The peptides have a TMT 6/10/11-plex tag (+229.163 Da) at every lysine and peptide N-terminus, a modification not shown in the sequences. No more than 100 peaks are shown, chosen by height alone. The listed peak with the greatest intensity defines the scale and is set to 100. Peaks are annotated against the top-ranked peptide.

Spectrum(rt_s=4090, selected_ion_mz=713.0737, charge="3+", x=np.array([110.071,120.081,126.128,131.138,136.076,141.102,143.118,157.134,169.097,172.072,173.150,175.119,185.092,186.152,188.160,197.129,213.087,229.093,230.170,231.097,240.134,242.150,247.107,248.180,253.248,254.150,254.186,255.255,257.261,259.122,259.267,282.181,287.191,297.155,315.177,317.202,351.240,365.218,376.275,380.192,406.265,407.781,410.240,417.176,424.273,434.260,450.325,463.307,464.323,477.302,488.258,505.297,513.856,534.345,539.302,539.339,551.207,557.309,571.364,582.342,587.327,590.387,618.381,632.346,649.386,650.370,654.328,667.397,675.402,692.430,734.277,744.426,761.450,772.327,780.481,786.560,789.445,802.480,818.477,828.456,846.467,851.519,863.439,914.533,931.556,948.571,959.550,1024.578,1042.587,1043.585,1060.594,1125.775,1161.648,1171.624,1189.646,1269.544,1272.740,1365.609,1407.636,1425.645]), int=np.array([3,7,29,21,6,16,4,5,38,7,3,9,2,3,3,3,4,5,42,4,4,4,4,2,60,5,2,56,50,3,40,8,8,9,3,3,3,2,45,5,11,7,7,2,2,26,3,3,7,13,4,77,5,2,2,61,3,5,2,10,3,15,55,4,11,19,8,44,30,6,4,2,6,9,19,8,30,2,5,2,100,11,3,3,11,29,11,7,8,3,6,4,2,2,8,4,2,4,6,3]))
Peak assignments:
120.081,F immonium
126.128,reporter ion
131.138,reporter ion
136.076,Y immonium
141.102,int(PA-CO)
169.097,int(PA)
172.072,int(GN)
213.087,int(TE-H2O)
229.093,int(GNG)
230.170,intact tag
231.097,int(TE)
242.150,int(IQ)
282.181,int(PAI)
287.191,b1
376.275,y1
406.265,a2
410.240,int(PAIQ)
434.260,b2
477.302,a3
505.297,b3
539.339,y2
590.387,a4
618.381,b4
649.386,y3-H2O
650.370,y3-NH3
667.397,y3
675.402,b5
761.450,a6
780.481,y4
789.445,b6
818.477,a7
828.456,b7-H2O
846.467,b7
851.519,y5
931.556,a8
948.571,y6
959.550,b8
1042.587,b9-H2O
1043.585,b9-H2O iso1
1060.594,b9
1161.648,a10
1171.624,b10-H2O
1189.646,b10
Peptide call: GFAIGNGLTEPAIQYK
Confidence in the match: very strong, 99%
Could also be: none found
Mods: only the fixed ones
Molecular formula: C93[13C]8H159N21[15N]2O27
Explained intensity: 67%
Backbone bonds with an ion: 15 of 15
Source protein: Carboxypeptidase (KIW84_064906, A0A9D4WDI8)
Location: 249-264
Observed mass: 2136.199 Da
Order taken from the database: none

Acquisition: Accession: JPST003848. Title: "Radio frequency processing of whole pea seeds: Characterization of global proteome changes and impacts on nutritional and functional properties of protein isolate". The sample is from Lathyrus oleraceus subsp. oleraceus. Sample conditions: material: seed protein isolate. Protease used: trypsin. These spectra were measured on Q Exactive.